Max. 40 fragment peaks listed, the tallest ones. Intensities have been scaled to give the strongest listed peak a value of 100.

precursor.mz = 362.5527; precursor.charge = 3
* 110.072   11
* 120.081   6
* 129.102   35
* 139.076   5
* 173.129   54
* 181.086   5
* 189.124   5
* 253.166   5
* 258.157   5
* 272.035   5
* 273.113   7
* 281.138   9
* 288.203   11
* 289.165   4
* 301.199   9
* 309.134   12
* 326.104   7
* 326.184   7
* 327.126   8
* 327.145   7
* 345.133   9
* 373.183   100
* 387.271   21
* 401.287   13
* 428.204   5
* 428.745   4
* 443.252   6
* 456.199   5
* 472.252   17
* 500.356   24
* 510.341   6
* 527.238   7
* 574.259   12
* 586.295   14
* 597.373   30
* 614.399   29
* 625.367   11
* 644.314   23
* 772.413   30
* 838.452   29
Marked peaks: 258.157 = b2, 373.183 = b3, 387.271 = y3, 472.252 = b4, 500.356 = y4, 586.295 = b5, 597.373 = y5-NH3, 614.399 = y5, 838.452 = b7-NH3
Candidate: RTDVNIRVI
Probability correct: 0.99
Elemental formula: C46H84N16O14 | Theoretical neutral mass: 1084.6353 Da | Error: +0.9 ppm | Intensity explained: 44% | Backbone bonds with an ion: 5 of 8 | Protein match: Dolichyl-diphosphooligosaccharide--protein glycosyltransferase subunit MAGT1 (MAGT1, Q9H0U3) | Precursor neutral mass: 1084.636 Da

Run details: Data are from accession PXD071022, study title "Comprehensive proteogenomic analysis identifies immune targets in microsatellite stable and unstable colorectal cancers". Organism: Homo sapiens. Sample details: material: primary tumor tissue (colon); clinical group: colorectal adenocarcinoma; extract: HLA class I peptides (W6/32 immunoprecipitation). Proteolytic digestion was not part of the sample preparation. The instrument was Orbitrap Ascend.